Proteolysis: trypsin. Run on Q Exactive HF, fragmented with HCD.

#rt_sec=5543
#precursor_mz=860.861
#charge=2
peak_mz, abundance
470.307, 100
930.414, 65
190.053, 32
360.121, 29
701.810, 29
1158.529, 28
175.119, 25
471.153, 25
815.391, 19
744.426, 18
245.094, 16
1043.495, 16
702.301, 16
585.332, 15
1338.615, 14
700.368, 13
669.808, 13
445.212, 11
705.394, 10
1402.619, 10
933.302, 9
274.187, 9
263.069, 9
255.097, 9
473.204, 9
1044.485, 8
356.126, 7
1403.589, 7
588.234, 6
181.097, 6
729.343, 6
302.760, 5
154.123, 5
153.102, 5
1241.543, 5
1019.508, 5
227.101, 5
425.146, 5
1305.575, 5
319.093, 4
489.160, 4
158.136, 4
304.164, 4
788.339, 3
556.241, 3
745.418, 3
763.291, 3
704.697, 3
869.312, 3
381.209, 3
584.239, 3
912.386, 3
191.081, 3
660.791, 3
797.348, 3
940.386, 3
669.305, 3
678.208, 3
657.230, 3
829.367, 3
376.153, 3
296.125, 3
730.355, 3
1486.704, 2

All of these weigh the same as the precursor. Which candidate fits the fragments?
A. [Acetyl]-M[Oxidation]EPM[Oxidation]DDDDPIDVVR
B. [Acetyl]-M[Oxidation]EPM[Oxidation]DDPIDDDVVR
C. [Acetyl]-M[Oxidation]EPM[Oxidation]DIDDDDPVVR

C
b and y ions with a match: 10 for A, 10 for B and 15 for C.

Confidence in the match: very strong
Annotation: y1 at 175.119, y2 at 274.187, y4 at 470.307, y5 at 585.332, y6 at 700.368, y7 at 815.391, y8 at 930.414, y9 at 1043.495, y10 at 1158.529, y11 at 1305.575, y12 at 1402.619, y12^2 at 701.810, b1 at 190.053, b2 at 319.093, b5 at 678.208, y12-CH4SO at 1338.615, y12-CH4SO^2 at 669.808, b2-CH4SO at 255.097, int. EP at 227.101, int. PM[Oxidation] at 245.094, int. M[Oxidation]D at 263.069, int. PM[Oxidation]D at 360.121, int. M[Oxidation]DI at 376.153, int. PM[Oxidation]DI at 473.204, int. EPM[Oxidation]D at 489.160, int. PM[Oxidation]DID at 588.234